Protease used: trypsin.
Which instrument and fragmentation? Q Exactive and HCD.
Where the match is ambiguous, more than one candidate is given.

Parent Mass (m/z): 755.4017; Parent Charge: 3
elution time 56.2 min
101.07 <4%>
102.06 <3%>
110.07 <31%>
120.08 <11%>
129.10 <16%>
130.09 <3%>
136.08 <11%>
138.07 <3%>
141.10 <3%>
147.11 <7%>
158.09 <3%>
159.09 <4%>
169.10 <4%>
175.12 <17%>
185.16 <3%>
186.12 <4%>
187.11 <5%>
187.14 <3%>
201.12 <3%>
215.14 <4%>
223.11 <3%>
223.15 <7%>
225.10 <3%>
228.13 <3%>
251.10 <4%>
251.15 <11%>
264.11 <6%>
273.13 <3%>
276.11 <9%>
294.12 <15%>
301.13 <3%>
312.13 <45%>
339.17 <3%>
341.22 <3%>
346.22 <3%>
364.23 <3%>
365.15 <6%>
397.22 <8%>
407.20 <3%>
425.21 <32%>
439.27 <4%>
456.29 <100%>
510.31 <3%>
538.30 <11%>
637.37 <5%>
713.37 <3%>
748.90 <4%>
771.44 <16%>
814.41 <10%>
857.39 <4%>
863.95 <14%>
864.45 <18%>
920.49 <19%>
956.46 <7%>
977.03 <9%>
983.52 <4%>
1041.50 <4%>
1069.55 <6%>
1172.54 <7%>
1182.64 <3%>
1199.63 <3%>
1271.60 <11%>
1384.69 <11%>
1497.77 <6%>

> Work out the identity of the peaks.
immonium H	110.07
internal PA-CO	141.10
y1-NH3	158.09
internal PA	169.10
y1	175.12
internal SI	201.12
internal HL-CO	223.15
internal SH	225.10
internal HL	251.15
b3-H2O	294.12
b3	312.13
internal HLI	364.23
a4	397.22
b4-H2O	407.20
b4	425.21
y4-NH3	439.27
y4	456.29
a5	510.31
b5	538.30
b6	637.37
y13(2+)	713.37
y14(2+)	748.90
y7	771.44
y15(2+)	814.41
y16(2+)	863.95
y16(2+) isotope	864.45
y17(2+)	920.49
y18(2+)	977.03
y9	983.52

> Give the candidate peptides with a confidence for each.
1. SSHLIVMAATNRPN[+0.9840]SIDPALR | very likely

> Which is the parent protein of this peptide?
Transitional endoplasmic reticulum ATPase TER94 (TER94, Q7KN62), residues 335 to 355; the same sequence is also encoded elsewhere (other genes: 1).

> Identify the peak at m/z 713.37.
Ion: y13(2+). m/z: 713.37. Corresponds to the last 13 residues (ATNRPNSIDPALR), charge 2+.